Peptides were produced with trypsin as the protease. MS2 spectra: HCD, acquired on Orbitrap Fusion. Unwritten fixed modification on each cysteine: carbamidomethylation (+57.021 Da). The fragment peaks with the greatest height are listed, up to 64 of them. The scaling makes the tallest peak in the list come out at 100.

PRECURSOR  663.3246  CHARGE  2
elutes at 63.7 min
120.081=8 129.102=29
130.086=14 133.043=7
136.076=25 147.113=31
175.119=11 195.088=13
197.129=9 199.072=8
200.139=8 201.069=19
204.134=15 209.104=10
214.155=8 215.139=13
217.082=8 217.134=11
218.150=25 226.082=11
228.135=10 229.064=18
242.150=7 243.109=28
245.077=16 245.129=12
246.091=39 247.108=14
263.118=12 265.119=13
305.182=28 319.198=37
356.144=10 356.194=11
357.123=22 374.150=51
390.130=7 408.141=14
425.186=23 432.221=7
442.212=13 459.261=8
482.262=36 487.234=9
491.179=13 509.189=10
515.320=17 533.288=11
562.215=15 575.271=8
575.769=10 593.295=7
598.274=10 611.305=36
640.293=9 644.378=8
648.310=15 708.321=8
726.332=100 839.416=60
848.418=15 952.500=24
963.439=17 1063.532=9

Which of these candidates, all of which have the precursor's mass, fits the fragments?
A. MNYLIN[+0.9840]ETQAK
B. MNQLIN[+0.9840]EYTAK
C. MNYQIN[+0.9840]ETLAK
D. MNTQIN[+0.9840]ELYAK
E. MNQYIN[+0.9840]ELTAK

Chosen: B (MNQLIN[+0.9840]EYTAK).

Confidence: 0.99
Ions assigned: 726.332: y6; 839.416: y7; 374.150: b3; 246.091: b2; 319.198: y3; 482.262: y4; 611.305: y5; 147.113: y1; 129.102: y1-H2O; 243.109: int NQ; 218.150: y2; 136.076: imm(Y); 952.500: y8; 357.123: b3-NH3; 229.064: b2-NH3; 245.077: int N[+0.9840]E; 408.141: int N[+0.9840]EY; 130.086: y1-NH3; 247.108: int YT-H2O; 265.119: int YT; 356.194: int NQL; 509.189: int N[+0.9840]EYT; 487.234: b4; 1063.532: y9-NH3; 708.321: y6-H2O; 200.139: y2-H2O; 217.082: int N[+0.9840]E-CO; 214.155: int QL-CO; 593.295: y5-H2O; 242.150: int QL; 390.130: int N[+0.9840]EY-H2O